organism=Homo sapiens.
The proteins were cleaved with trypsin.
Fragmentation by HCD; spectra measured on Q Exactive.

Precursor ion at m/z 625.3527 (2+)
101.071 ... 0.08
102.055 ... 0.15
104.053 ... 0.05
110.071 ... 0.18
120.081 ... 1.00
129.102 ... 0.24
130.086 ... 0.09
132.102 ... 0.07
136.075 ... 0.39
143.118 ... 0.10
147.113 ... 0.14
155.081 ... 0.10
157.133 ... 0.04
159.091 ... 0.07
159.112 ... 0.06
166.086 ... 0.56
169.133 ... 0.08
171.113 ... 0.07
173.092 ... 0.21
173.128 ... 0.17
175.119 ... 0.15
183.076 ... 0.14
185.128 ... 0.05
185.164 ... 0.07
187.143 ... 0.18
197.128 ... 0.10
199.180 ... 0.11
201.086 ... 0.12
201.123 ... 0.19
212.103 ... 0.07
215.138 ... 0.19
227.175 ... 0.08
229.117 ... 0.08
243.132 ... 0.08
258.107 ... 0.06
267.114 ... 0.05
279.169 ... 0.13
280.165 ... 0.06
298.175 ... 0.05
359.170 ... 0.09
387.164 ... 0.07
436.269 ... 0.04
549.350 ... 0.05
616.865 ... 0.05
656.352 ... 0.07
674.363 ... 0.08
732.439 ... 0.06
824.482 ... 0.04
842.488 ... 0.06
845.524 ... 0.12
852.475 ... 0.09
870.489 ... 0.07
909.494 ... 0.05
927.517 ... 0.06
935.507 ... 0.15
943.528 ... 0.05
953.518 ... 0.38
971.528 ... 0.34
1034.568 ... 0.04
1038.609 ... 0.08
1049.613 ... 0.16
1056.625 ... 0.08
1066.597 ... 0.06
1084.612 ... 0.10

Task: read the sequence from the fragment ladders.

Neutral mass 1248.691 Da (precursor m/z 625.3527, 2+).

y-ion ladder, read starting at the C-terminus, from H2O plus a proton (19.018):
y1 166.086: +147.068 = F
y2 279.169: +113.083 = L/I
y 732.439: +453.270 = an unassigned stretch
y 845.524: +113.085 = L/I
y 1049.613: +204.089 = a mass that would fit F + G
Interval from the last y ion to the full peptide (MH+): 200.09 = a mass that would fit A + E

Here is the b series, read from the N-terminus and starting from a proton (1.007):
b2 201.086: +200.079 = a mass that would fit A + E
b3 258.107: +57.021 = G
b 674.363: +416.256 = an unassigned stretch
b 870.489: +196.126 = a mass that would fit P + V
b 971.528: +101.039 = T
b 1084.612: +113.084 = L/I
From the last b ion up to MH+ less water: 147.08 = F

b 258.107 plus y 845.524 differs from the neutral mass plus two protons by 147.07 = F
b 674.363 plus y 732.439 differs from the neutral mass plus two protons by 156.10 = R

Reading, N- to C-terminus: [gap 200.079]GFLR[gap 196.126]TLF (unresolved stretches are given as masses). Any L could be I.

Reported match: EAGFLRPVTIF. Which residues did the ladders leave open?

200.079: EA, 200.080 by calculation
196.126: PV, 196.121 by calculation
The whole peptide comes to 1248.687 Da, against 1248.691 measured.

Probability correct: 99%
Annotation: a1 102.055; immonium F 120.081; y1 166.086; internal-PV-CO 169.133; a2 173.092; internal-VT-CO 173.128; b2-H2O 183.076; internal-TI-CO 187.143; internal-PV 197.128; b2 201.086; internal-VT 201.123; internal-TI 215.138; b3 258.107; y2 279.169; internal-PVT-H2O 280.165; internal-PVT 298.175; b4-H2O 387.164; b6-H2O 656.352; b6 674.363; y6 732.439; a8 842.488; y7 845.524; b8-H2O 852.475; b8 870.489; a9 943.528; b9-H2O 953.518; b9 971.528; y9 1049.613; b10-H2O 1066.597; b10 1084.612